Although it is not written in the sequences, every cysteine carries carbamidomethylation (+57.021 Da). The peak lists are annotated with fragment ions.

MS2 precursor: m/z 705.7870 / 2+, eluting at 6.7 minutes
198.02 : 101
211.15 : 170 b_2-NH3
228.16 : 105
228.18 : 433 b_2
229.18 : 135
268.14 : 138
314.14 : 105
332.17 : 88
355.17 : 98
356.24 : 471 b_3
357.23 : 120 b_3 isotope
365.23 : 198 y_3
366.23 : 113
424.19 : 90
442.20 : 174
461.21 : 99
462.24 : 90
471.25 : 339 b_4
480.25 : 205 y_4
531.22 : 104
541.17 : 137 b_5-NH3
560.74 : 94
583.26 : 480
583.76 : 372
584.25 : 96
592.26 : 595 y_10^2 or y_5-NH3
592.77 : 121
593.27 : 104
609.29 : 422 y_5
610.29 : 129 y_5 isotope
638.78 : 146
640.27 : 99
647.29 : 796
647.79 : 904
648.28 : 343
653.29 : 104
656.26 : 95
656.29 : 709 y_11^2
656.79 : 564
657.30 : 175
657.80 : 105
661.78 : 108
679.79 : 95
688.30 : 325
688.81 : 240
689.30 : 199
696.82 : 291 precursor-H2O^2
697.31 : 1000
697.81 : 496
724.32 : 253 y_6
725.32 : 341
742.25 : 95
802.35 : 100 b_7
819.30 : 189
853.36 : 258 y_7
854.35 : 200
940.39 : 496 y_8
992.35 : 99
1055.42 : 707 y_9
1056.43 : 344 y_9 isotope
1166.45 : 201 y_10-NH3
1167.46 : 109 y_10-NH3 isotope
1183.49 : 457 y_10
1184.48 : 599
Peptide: VQQDSEDEDSMK 99%
Chemical formula: C54H87N15O27S | Bond coverage: 9 of 11 | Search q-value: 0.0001 | Precursor neutral mass: 1409.559 Da

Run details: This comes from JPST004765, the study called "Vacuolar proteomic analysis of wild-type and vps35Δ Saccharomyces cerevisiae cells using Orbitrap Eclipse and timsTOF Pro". In terms of species, the sample is from Saccharomyces cerevisiae. The sample: strain: BY4741; material: isolated vacuoles; genotype: vps35 deletion; time: stationary phase. Protease used: trypsin. Fragment m/z values are accurate only to about 0.5.